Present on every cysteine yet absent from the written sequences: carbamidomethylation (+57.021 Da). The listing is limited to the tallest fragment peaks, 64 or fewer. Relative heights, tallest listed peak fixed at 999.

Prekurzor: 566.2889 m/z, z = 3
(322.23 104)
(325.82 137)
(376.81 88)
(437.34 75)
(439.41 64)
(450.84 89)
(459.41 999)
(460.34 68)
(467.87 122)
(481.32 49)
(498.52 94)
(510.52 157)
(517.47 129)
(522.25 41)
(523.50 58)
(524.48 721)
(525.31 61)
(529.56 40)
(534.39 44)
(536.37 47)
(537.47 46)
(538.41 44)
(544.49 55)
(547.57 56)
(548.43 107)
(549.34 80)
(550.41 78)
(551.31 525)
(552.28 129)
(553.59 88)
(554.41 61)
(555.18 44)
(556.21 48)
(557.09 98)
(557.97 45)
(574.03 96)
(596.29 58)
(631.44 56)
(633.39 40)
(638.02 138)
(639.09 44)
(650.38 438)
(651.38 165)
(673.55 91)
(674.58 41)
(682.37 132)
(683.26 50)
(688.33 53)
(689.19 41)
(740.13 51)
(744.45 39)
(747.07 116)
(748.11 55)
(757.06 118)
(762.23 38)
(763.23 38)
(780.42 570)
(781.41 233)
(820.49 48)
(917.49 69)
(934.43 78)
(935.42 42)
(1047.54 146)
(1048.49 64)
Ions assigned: 322.23 [y2+ +FR] | 437.34 [y3+ +D] | 551.31 [y4+ +N] | 650.38 [y5+ +V] | 325.82 [y5++] | 820.49 [y7+ +GI] | 917.49 [y8+ +P] | 459.41 [y8++] | 757.06 [y13++] | 780.42 [b7+] | 439.41 [b8++ +P] | 934.43 [b9+ +G] | 467.87 [b9++] | 1047.54 [b10+ +I] | 524.48 [b10++] | 574.03 [b11++ +V] | 552.28 [y4+ isotope] | 651.38 [y5+ isotope] | 781.41 [b7+ isotope] | 935.42 [b9+ isotope] | 1048.49 [b10+ isotope]
Call: ALDTHELPGIVNDFR [50%]; or ALDTHEIPGIVNDFR [50%]
Neutral mass: 1695.845 Da

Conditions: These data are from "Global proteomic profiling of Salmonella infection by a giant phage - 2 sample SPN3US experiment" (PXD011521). Enzyme used for proteolysis: trypsin. Measurements were performed with LTQ Orbitrap Velos as the instrument. Fragments were measured at unit resolution, so match them within 0.5 m/z.